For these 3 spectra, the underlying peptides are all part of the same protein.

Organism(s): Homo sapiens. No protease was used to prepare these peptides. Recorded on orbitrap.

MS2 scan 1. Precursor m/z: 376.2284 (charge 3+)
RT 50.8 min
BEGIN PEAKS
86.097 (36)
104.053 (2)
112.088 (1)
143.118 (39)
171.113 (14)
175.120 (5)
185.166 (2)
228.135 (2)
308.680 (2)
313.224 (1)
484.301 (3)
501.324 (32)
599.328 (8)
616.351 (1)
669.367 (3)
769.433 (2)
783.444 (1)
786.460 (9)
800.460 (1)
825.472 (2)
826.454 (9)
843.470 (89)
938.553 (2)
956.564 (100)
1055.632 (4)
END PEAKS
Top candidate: AVIGGIDGRLR (prob. 0.99)
Identified fragments:
175.120,y1
501.324,y4
616.351,y5
308.680,y5^2
786.460,y7
956.564,y9
1055.632,y10
171.113,b2
484.301,y4-NH3
599.328,y5-NH3
769.433,y7-NH3
825.472,y8-H2O
826.454,y8-NH3
938.553,y9-H2O
143.118,a2
228.135,internal IGG
86.097,L/I immonium
112.088,R-NH3 immonium

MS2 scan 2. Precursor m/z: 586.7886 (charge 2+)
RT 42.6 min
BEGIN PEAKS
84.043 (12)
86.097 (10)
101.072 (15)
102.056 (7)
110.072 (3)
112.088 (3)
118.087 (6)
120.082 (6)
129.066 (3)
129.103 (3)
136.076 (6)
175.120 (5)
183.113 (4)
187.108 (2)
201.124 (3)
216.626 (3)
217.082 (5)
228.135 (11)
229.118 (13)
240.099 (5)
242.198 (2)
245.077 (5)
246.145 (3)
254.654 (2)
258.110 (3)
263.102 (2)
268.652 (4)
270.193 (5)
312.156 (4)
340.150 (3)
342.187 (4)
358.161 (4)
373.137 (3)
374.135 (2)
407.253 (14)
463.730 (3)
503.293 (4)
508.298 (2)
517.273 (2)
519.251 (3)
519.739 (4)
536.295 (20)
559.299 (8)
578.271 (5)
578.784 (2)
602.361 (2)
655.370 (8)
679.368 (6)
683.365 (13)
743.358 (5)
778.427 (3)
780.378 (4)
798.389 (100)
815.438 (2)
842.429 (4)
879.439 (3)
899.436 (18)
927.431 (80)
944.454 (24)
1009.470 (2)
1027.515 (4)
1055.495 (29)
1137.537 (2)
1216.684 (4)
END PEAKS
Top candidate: RLHEFDEQV (prob. 0.99)
Identified fragments:
118.087,y1
246.145,y2
270.193,b2
407.253,b3
536.295,b4
268.652,b4^2
683.365,b5
342.187,b5^2
798.389,b6
927.431,b7
1055.495,b8
228.135,y2-H2O
229.118,y2-NH3
358.161,y3-NH3
780.378,b6-H2O
519.251,b8-H2O^2
519.739,b8-NH3^2
242.198,a2
508.298,a4
655.370,a5
899.436,a7
578.271,p-NH3^2
217.082,internal DE-CO
240.099,internal EQ-H2O
245.077,internal DE
258.110,internal EQ
263.102,internal FD
373.137,internal DEQ
84.043,E-H2O immonium
86.097,L/I immonium
101.072,Q immonium
102.056,E immonium
110.072,H immonium
112.088,R-NH3 immonium
120.082,F immonium

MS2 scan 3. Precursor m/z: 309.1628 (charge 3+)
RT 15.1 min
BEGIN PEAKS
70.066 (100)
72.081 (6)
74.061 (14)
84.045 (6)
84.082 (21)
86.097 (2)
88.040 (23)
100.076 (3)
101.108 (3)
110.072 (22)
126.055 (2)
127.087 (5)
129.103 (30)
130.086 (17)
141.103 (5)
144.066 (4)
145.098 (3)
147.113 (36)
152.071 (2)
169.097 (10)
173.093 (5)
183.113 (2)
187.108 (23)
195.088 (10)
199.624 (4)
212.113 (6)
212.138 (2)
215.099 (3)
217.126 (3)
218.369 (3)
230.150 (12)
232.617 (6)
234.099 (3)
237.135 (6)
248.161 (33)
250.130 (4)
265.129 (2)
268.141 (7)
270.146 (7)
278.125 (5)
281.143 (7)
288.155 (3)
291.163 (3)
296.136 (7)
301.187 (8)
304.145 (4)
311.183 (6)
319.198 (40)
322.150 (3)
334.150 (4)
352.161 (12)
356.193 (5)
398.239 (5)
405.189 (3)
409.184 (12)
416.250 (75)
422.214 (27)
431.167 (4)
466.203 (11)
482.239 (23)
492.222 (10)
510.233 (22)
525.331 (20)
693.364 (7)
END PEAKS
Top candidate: DVHGTPATK (prob. 0.99)
Identified fragments:
147.113,y1
74.061,y1^2
248.161,y2
319.198,y3
416.250,y4
356.193,y7^2
352.161,b3
409.184,b4
510.233,b5
304.145,b6^2
129.103,y1-H2O
130.086,y1-NH3
230.150,y2-H2O
301.187,y3-H2O
398.239,y4-H2O
199.624,y4-H2O^2
693.364,y7-H2O
334.150,b3-H2O
492.222,b5-H2O
88.040,a1
187.108,a2
482.239,a5
141.103,internal PA-CO
145.098,internal AT-CO
169.097,internal PA
173.093,internal AT
195.088,internal HG
237.135,internal VH
270.146,internal TPA
278.125,internal HGT-H2O
296.136,internal HGT
70.066,P immonium
72.081,V immonium
84.082,K-NH3 immonium
101.108,K immonium
110.072,H immonium

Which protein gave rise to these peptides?
E3 ubiquitin-protein ligase HERC2 (HERC2, O95714).